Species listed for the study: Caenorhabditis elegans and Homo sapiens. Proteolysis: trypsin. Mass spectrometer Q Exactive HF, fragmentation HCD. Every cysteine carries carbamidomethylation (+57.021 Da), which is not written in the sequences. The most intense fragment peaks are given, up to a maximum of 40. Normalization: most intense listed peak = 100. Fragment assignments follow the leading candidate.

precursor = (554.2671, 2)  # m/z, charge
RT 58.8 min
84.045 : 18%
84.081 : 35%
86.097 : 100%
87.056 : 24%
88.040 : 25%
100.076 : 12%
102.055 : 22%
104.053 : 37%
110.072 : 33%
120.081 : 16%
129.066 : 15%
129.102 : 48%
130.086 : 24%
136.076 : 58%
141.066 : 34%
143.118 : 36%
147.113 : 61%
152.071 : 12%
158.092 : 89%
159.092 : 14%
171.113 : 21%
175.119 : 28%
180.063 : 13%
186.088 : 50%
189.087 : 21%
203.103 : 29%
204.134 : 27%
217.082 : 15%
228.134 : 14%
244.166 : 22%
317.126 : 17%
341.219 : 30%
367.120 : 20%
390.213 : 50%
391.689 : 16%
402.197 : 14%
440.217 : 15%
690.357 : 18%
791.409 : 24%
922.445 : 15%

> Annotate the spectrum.
| m/z | ion |
|---|---|
| 147.113 | y1 |
| 204.134 | y2 |
| 390.213 | y3 |
| 690.357 | y6 |
| 791.409 | y7 |
| 922.445 | y8 |
| 186.088 | b2 |
| 317.126 | b3 |
| 129.102 | y1-H2O |
| 130.086 | y1-NH3 |
| 87.056 | a1 |
| 158.092 | a2 |
| 402.197 | int. TSNV |
| 84.081 | immonium K-NH3 |
| 104.053 | immonium M |
| 159.092 | immonium W |

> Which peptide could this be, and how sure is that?
NAMTSNVWGK
Confidence: firm

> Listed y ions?
y1, y2, y3, y6, y7 and y8.

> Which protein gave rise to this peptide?
Galectin (lec-5, G5EFI4, Caenorhabditis elegans), residues 236 to 245.

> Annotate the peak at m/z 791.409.
m/z 791.409 is identified as y7, representing the last 7 residues (TSNVWGK), charge 1+.

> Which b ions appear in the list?
b2 and b3.